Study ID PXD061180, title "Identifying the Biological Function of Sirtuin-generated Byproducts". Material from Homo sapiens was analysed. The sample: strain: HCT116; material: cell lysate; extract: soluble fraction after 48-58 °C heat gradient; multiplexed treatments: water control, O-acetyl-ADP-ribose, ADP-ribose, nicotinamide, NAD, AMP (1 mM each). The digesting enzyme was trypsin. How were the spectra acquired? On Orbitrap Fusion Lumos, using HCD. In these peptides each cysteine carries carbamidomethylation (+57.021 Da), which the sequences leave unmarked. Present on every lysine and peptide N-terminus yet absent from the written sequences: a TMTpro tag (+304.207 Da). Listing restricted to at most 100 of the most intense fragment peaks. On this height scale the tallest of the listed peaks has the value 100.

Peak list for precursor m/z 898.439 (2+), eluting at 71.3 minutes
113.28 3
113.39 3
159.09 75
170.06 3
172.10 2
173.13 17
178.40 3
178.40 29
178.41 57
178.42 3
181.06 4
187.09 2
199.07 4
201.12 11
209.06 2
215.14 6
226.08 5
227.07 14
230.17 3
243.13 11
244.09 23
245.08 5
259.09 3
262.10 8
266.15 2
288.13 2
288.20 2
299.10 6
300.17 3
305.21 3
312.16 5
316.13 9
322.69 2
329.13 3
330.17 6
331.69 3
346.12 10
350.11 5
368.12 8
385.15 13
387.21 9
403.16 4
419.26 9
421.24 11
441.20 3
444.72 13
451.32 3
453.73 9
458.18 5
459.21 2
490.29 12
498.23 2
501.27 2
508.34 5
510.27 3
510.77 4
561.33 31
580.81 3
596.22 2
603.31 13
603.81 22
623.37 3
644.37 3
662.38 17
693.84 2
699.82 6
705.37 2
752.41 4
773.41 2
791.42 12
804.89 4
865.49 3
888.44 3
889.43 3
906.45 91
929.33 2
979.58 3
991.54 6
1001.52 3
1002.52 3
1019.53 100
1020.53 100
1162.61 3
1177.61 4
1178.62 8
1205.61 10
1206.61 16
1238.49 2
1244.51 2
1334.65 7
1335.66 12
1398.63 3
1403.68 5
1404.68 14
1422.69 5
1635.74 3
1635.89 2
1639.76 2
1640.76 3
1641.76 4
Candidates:
#1 NAATEDLWESLEN (0.99)
PTMs: only the fixed ones
Explained intensity: 62%
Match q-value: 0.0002
From protein: Puromycin-sensitive aminopeptidase (NPEPPS, P55786)
Residues: 472-484
Organism: Homo sapiens
Cleavage: one end was not made by the enzyme
Peak identities:
262.10 y2
419.26 b1
490.29 b2
561.33 b3
662.38 b4
791.42 b5
906.45 b6
1019.53 b7
1205.61 b8
1334.65 b9
244.09 y2-H2O
245.08 y2-NH3
644.37 b4-H2O
773.41 b5-H2O
888.44 b6-H2O
1001.52 b7-H2O
1403.68 b10-H2O
991.54 a7
1177.61 a8
889.43 parent-H2O^2
173.13 internal SL-CO
201.12 internal SL
215.14 internal LE-CO
243.13 internal LE
288.13 internal WE-CO
300.17 internal LW
312.16 internal ESL-H2O
316.13 internal WE
330.17 internal ESL
346.12 internal TED
385.15 internal WES-H2O
403.16 internal WES
459.21 internal TEDL
159.09 immonium W
305.21 whole tag
1002.52 b7-H2O isotope
1020.53 b7 isotope